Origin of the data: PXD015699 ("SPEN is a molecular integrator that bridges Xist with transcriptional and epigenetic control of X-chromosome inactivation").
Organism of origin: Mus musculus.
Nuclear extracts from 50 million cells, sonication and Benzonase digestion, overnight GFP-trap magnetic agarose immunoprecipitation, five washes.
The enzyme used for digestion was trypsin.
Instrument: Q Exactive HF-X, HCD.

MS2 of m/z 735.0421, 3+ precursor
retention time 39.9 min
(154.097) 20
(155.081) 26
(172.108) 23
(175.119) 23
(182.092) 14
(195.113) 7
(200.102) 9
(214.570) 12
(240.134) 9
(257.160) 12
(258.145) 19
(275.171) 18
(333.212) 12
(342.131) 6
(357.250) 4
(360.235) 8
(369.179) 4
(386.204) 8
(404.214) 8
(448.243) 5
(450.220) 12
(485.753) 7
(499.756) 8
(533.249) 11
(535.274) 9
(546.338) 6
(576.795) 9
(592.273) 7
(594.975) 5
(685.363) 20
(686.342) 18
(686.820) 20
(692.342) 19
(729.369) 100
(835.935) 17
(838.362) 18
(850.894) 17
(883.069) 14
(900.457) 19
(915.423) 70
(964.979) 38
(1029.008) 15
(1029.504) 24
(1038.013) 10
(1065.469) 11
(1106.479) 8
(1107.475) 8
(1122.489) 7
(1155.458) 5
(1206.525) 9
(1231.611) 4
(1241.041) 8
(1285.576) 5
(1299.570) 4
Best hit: RTGIQEMREALQEKEEQK
Conf.: 0.90
PTMs: none | Chemical formula: C90H155N29O33S | Precursor error: -0.8 ppm | Share of listed intensity explained: 37% | Backbone bonds with an ion: 6 of 17 | Observed mass: 2202.104 Da | Order not shown by the fragments: R1-E6, M7-R8, E9-K14
Fragment ions: y2+ (275.17) | y3+ (404.21) | y10+ (1231.61) | b6+ (685.36) | b14++ (835.94) | b15++ (900.46) | b16++ (964.98) | b17++ (1029.01) | y2-H2O+ (257.16) | y2-NH3+ (258.15) | y3-H2O+ (386.20) | parent-NH3+++ (729.37) | b17++ isotope (1029.50)